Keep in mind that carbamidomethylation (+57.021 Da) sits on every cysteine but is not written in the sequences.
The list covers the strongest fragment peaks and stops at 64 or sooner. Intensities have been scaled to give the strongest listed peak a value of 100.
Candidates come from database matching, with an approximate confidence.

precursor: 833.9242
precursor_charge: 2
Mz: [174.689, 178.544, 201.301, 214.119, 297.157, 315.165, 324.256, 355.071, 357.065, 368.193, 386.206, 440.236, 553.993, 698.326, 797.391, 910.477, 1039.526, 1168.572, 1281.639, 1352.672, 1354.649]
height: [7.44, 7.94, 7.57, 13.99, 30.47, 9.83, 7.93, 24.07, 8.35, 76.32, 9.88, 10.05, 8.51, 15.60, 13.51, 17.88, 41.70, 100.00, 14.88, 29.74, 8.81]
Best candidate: [Carbamyl]-VATAIEELVEEHQR [high, 85%]
Modified residues: carbamylation on the N-terminus
Elemental formula: C70H115N21O26
Calculated mass: 1665.8322 Da
Mass error: +1.0 ppm
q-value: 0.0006
Protein match: Transmembrane protein 68 isoform X1 (LOC113494290, A0A7E5VJ55)
Location: 323-336
Precursor neutral mass: 1665.834 Da
Order not fixed by the main ion series: V1-A2, H12-R14
Interpreted peaks:
| m/z | ion |
|---|---|
| 440.236 | y3 |
| 698.326 | y5 |
| 797.391 | y6 |
| 910.477 | y7 |
| 1039.526 | y8 |
| 1168.572 | y9 |
| 1281.639 | y10 |
| 1352.672 | y11 |
| 214.119 | b2 |
| 315.165 | b3 |
| 386.206 | b4 |
| 297.157 | b3-H2O |
| 368.193 | b4-H2O |

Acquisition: Species listed for the study: Spodoptera frugiperda and Trichoplusia ni. Peptides were produced with trypsin as the protease. The peak lists were processed by MaxQuant, which moves fragments of known charge to their 1+ m/z.